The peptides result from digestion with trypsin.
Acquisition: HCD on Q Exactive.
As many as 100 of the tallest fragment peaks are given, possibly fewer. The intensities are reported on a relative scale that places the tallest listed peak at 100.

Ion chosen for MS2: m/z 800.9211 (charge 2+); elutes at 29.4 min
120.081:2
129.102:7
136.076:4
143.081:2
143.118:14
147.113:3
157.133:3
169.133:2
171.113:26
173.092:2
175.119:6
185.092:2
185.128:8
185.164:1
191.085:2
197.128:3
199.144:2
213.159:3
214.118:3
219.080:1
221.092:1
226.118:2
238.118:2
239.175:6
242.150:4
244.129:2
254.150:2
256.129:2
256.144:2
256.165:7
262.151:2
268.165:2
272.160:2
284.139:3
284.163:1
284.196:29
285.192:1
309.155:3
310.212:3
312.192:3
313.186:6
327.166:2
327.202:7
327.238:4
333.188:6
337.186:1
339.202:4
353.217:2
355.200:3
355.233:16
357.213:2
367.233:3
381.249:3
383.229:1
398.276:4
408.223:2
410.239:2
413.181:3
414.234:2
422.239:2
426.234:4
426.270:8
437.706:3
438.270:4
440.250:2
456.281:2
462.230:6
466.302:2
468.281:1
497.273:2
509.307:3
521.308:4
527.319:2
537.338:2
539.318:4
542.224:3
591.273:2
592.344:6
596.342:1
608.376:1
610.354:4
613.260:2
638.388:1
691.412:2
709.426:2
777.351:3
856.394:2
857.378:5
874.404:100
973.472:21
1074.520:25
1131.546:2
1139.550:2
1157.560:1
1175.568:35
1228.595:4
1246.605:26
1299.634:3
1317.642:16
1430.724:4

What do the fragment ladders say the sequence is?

The precursor appears at m/z 800.9211 with charge 2+; its neutral mass is 1599.828 Da.

y series, read from the C-terminus, starting from water plus a proton (19.018):
y1 175.119: +156.101 = R
y2 262.151: +87.032 = S
y3 333.188: +71.037 = A
y4 462.230: +129.042 = E
y5 591.273: +129.043 = E
y6 777.351: +186.078 = W
y7 874.404: +97.053 = P
y8 973.472: +99.068 = V
y9 1074.520: +101.048 = T
y10 1175.568: +101.048 = T
y11 1246.605: +71.037 = A
y12 1317.642: +71.037 = A
y13 1430.724: +113.082 = L/I
What is left from the last y ion to MH+: 170.11 = a gap (could be A + V, or G + L/I, in either order)

We read the b series from the N-terminus, starting from a proton (1.007):
b2 171.113: +170.106 = a gap (could be A + V, or G + L/I, in either order)
b3 284.196: +113.083 = L/I
b4 355.233: +71.037 = A
b5 426.270: +71.037 = A
b6 527.319: +101.049 = T

Putting the steps together: [170.106 Da]LAATTVPWEEASR. This is not a full sequence. Read L as L or I.

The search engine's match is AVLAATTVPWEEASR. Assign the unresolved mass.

The gap of 170.106 is AV, calculated 170.106.
Calculated mass 1599.826 Da; observed 1599.828 Da.

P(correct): 0.99
Fragment matches:
143.081	AA internal
143.118	a2
157.133	LA-CO internal
169.133	VP-CO internal
171.113	b2
173.092	AT internal
175.119	y1
185.128	LA internal
185.164	VL-CO internal
197.128	VP internal
213.159	VL internal
226.118	AAT-H2O internal
244.129	AAT internal
256.144	PW-CO internal
256.165	LAA internal
262.151	y2
284.139	PW internal
284.196	b3
327.238	a4
333.188	y3
355.233	b4
357.213	LAAT internal
398.276	a5
413.181	PWE internal
426.270	b5
437.706	y7^2+
462.230	y4
509.307	b6-H2O
527.319	b6
542.224	PWEE internal
591.273	y5
610.354	b7-H2O
613.260	PWEEA internal
709.426	b8-H2O
777.351	y6
856.394	y7-H2O
857.378	y7-NH3
874.404	y7
973.472	y8
1074.520	y9
1157.560	y10-H2O
1175.568	y10
1228.595	y11-H2O
1246.605	y11
1299.634	y12-H2O
1317.642	y12
1430.724	y13